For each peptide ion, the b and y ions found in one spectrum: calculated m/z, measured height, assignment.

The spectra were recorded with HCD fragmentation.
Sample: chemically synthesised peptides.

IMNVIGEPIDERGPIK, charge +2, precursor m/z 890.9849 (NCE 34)
* 147.1128	7 = y_1
* 245.1318	23 = b_2
* 359.1747	75 = b_3
* 414.2711	5 = y_4
* 458.2432	32 = b_4
* 512.7929	5 = y_9(2+)
* 570.3722	9 = y_5
* 571.3272	7 = b_5
* 605.8250	3 = y_11(2+)
* 628.3487	2 = b_6
* 662.3670	5 = y_12(2+)
* 699.4148	41 = y_6
* 711.9012	2 = y_13(2+)
* 757.3913	3 = b_7
* 768.9227	2 = y_14(2+)
* 814.4418	6 = y_7
* 834.4429	2 = y_15(2+)
* 927.5258	2 = y_8
* 1024.5786	81 = y_9
* 1082.5551	8 = b_10
* 1153.6212	12 = y_10
* 1210.6426	100 = y_11
* 1323.7267	52 = y_12
* 1422.7952	8 = y_13
* 1536.8380	6 = y_14

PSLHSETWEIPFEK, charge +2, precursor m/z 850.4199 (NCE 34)
* 147.1128	12 = y_1
* 185.0921	8 = b_2
* 276.1554	21 = y_2
* 298.1761	3 = b_3
* 423.2238	13 = y_3
* 435.2350	11 = b_4
* 469.7220	1 = b_8(2+)
* 520.2766	100 = y_4
* 522.2671	5 = b_5
* 534.2433	4 = b_9(2+)
* 590.7853	1 = b_10(2+)
* 633.3060	4 = y_10(2+)
* 633.3607	9 = y_5
* 651.3097	6 = b_6
* 701.8355	6 = y_11(2+)
* 752.3574	8 = b_7
* 758.3776	1 = y_12(2+)
* 762.4033	4 = y_6
* 801.8936	1 = y_13(2+)
* 938.4366	9 = b_8
* 948.4825	4 = y_7
* 1049.5303	2 = y_8
* 1067.4792	29 = b_9
* 1178.5729	2 = y_9
* 1180.5634	18 = b_10
* 1265.6049	12 = y_10
* 1402.6637	4 = y_11
* 1424.6844	2 = b_12

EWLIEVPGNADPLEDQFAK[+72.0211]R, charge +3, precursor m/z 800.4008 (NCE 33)
* 175.1190	16 = y_1
* 316.1292	25 = b_2
* 375.2350	6 = y_2
* 429.2133	22 = b_3
* 446.2722	13 = y_3
* 542.2973	8 = b_4
* 588.3064	29 = y_9(2+)
* 593.3406	19 = y_4
* 671.3399	11 = b_5
* 721.3992	24 = y_5
* 770.4083	10 = b_6
* 815.3970	18 = y_14(2+)
* 836.4261	36 = y_6
* 864.9312	3 = y_15(2+)
* 965.4687	48 = y_7
* 1078.5527	19 = y_8
* 1175.6055	100 = y_9
* 1290.6324	12 = y_10
* 1361.6696	5 = y_11
* 1475.7125	2 = y_12
* 1532.7340	3 = y_13
* 1629.7867	4 = y_14

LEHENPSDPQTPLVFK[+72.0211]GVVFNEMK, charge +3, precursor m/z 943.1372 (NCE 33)
* 147.1128	25 = y_1
* 243.1339	4 = b_2
* 278.1533	16 = y_2
* 380.1928	16 = b_3
* 384.1915	4 = y_6(2+)
* 407.1959	3 = y_3
* 461.6987	4 = b_8(2+)
* 509.2354	18 = b_4
* 521.2388	21 = y_4
* 562.2944	4 = y_9(2+)
* 574.2543	3 = b_10(2+)
* 623.2784	40 = b_5
* 624.7782	12 = b_11(2+)
* 635.8287	4 = y_10(2+)
* 668.3073	40 = y_5
* 673.3046	6 = b_12(2+)
* 767.3756	46 = y_6
* 779.3808	4 = b_14(2+)
* 790.4313	7 = y_13(2+)
* 807.3632	5 = b_7
* 866.4440	10 = y_7
* 922.3901	100 = b_8
* 923.4655	67 = y_8
* 1019.4429	4 = b_9
* 1123.5817	31 = y_9
* 1147.5015	16 = b_10
* 1248.5491	24 = b_11
* 1270.6500	53 = y_10
* 1369.7184	21 = y_11
* 1458.6859	7 = b_13
* 1557.7544	7 = b_14
* 1579.8552	24 = y_13
* 1704.8228	4 = b_15

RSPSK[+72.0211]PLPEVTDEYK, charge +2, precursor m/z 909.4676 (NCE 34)
* 147.1128	56 = y_1
* 310.1761	67 = y_2
* 428.2252	14 = b_4
* 439.2187	17 = y_3
* 468.2691	9 = b_8(2+)
* 532.7904	11 = b_9(2+)
* 554.2457	20 = y_4
* 628.3413	40 = b_5
* 655.2933	22 = y_5
* 754.3618	11 = y_6
* 838.4781	100 = b_7
* 980.4571	34 = y_8
* 1064.5735	63 = b_9
* 1163.6418	22 = b_10
* 1190.5940	15 = y_10
* 1264.6896	16 = b_11
* 1379.7166	71 = b_12
* 1508.7592	38 = b_13

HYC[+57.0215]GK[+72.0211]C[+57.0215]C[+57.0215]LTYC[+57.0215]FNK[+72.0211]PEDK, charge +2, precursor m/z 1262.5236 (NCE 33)
* 147.1128	14 = y_1
* 262.1397	32 = y_2
* 301.1295	41 = b_2
* 488.2351	100 = y_4
* 688.3512	19 = y_5
* 802.3941	22 = y_6

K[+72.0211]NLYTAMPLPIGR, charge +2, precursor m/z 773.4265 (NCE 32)
* 175.1190	30 = y_1
* 232.1404	14 = y_2
* 315.1663	100 = b_2
* 345.2245	4 = y_3
* 382.2029	3 = b_6(2+)
* 392.2309	4 = y_7(2+)
* 428.2504	68 = b_3
* 442.2773	38 = y_4
* 478.2733	1 = y_9(2+)
* 555.3613	4 = y_5
* 652.4141	92 = y_6
* 692.3614	1 = b_5
* 763.3985	4 = b_6
* 783.4545	33 = y_7
* 854.4917	49 = y_8
* 894.4390	3 = b_7
* 955.5394	69 = y_9
* 991.4917	3 = b_8
* 1118.6027	58 = y_10
* 1201.6285	1 = b_10
* 1231.6868	29 = y_11
* 1345.7296	4 = y_12

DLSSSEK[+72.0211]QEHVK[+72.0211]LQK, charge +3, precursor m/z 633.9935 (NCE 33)
* 138.0893	7 = y_2(2+)
* 147.1128	45 = y_1
* 229.1183	62 = b_2
* 275.1714	21 = y_2
* 316.1503	10 = b_3
* 388.2554	29 = y_3
* 588.3715	33 = y_4
* 641.3617	25 = y_9(2+)
* 687.4399	14 = y_5
* 705.8830	17 = y_10(2+)
* 749.3990	45 = y_11(2+)
* 792.9150	41 = y_12(2+)
* 824.4988	19 = y_6
* 836.4310	100 = y_13(2+)
* 953.5414	26 = y_7
* 1081.6000	28 = y_8
* 1281.7162	11 = y_9

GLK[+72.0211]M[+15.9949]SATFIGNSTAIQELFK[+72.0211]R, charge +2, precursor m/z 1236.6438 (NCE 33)
* 171.1128	3 = b_2
* 175.1190	20 = y_1
* 371.2289	33 = b_3
* 375.2350	12 = y_2
* 518.2643	7 = b_4
* 522.3035	17 = y_3
* 605.2963	2 = b_5
* 635.3875	16 = y_4
* 676.3334	2 = b_6
* 718.3806	1 = y_12(2+)
* 764.4301	13 = y_5
* 777.3811	2 = b_7
* 848.4568	1 = y_14(2+)
* 892.4887	23 = y_6
* 924.4495	3 = b_8
* 1005.5728	14 = y_7
* 1037.5336	2 = b_9
* 1076.6099	14 = y_8
* 1177.6576	13 = y_9
* 1264.6896	20 = y_10
* 1378.7325	16 = y_11
* 1435.7540	100 = y_12
* 1548.8380	38 = y_13
* 1695.9065	23 = y_14
* 1796.9541	19 = y_15
* 1867.9912	7 = y_16
* 1955.0233	8 = y_17

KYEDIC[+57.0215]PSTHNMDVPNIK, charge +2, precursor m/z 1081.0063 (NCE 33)
* 147.1128	5 = y_1
* 260.1969	13 = y_2
* 292.1656	6 = b_2
* 374.2398	7 = y_3
* 421.2082	13 = b_3
* 471.2926	100 = y_4
* 536.2351	26 = b_4
* 570.3610	28 = y_5
* 649.3192	13 = b_5
* 673.2957	4 = b_11(2+)
* 676.8350	3 = y_12(2+)
* 685.3879	3 = y_6
* 756.8503	3 = y_13(2+)
* 796.3294	13 = b_13(2+)
* 809.3498	15 = b_6
* 816.4284	6 = y_7
* 845.8636	7 = b_14(2+)
* 930.4713	6 = y_8
* 935.4271	3 = y_16(2+)
* 1007.9535	3 = b_17(2+)
* 1067.5303	7 = y_9
* 1094.4823	5 = b_9
* 1168.5779	5 = y_10
* 1231.5413	6 = b_10
* 1255.6100	5 = y_11
* 1345.5841	5 = b_11
* 1352.6627	29 = y_12
* 1512.6934	11 = y_13
* 1591.6516	21 = b_13
* 1625.7775	3 = y_14
* 1690.7200	14 = b_14

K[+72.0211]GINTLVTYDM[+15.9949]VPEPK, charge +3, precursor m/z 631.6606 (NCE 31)
* 147.1128	76 = y_1
* 187.1077	4 = y_3(2+)
* 244.1656	93 = y_2
* 258.1448	28 = b_2
* 293.6634	9 = b_5(2+)
* 350.2054	4 = b_6(2+)
* 371.2289	37 = b_3
* 450.2635	9 = b_8(2+)
* 470.2609	100 = y_4
* 485.2718	19 = b_4
* 497.7311	3 = y_8(2+)
* 548.2550	7 = y_9(2+)
* 586.3195	49 = b_5
* 589.3086	10 = b_10(2+)
* 699.4036	14 = b_6
* 704.8550	5 = y_12(2+)
* 712.3605	2 = b_12(2+)
* 716.3647	27 = y_6
* 798.4720	20 = b_7
* 818.4186	2 = y_14(2+)
* 825.4082	1 = b_14(2+)
* 831.3917	54 = y_7
* 994.4550	31 = y_8
* 1095.5027	22 = y_9
* 1177.6100	9 = b_10